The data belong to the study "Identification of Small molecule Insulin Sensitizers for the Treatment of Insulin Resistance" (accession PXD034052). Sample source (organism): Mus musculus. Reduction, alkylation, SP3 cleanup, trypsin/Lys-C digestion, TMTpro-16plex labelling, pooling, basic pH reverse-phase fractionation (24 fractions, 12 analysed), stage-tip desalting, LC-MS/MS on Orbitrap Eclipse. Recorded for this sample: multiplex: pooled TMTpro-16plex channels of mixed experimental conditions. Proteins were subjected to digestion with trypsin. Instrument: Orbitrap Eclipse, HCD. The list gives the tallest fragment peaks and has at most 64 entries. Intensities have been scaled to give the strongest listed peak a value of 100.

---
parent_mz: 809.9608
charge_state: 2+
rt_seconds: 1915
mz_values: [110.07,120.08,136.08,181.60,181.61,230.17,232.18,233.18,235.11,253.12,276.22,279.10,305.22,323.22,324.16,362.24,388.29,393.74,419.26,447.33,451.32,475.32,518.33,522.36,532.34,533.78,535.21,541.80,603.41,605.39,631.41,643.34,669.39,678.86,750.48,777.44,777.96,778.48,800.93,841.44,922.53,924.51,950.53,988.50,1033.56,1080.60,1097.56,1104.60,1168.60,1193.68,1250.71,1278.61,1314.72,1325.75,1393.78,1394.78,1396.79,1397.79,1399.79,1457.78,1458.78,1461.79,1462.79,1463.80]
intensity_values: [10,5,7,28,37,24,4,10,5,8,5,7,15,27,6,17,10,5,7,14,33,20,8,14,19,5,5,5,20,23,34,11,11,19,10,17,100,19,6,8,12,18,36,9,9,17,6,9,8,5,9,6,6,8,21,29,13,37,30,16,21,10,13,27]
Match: (+304.21)-GIGVFGDM(+15.99)AK(+304.21)
Match probability: 0.99
Alternatives: n/a
Modifications: a TMTpro tag on the N-terminus, oxidation on M8 and a TMTpro tag on K10
Formula: C60[13C]14H121N13[15N]4O20S
Mass error: +1.5 ppm
Explained intensity: 50%
Bonds covered: 8 of 9
Protein match: Methionine--tRNA ligase, cytoplasmic (Mars1, Q68FL6)
Protein positions: 601-610
Organism: Mus musculus
Precursor neutral mass: 1617.907 Da
Order not shown by the fragments: G6-D7
Fragment matches: y1 (451.32); y2 (522.36); y3 (669.39); y5 (841.44); y6 (988.50); b1 (362.24); b2 (475.32); b3 (532.34); b4 (631.41); b5 (778.48); b7 (950.53); b8 (1097.56); b9 (1168.60); y3-CH4SO (605.39); y5-CH4SO (777.44); y6-CH4SO (924.51); y8-CH4SO (1080.60); y9-CH4SO (1193.68); b8-CH4SO (1033.56); b9-CH4SO (1104.60); a2 (447.33); a4 (603.41); a5 (750.48); a7 (922.53); prec-CH4SO^2 (777.96); imm. F (120.08); intact tag (305.22)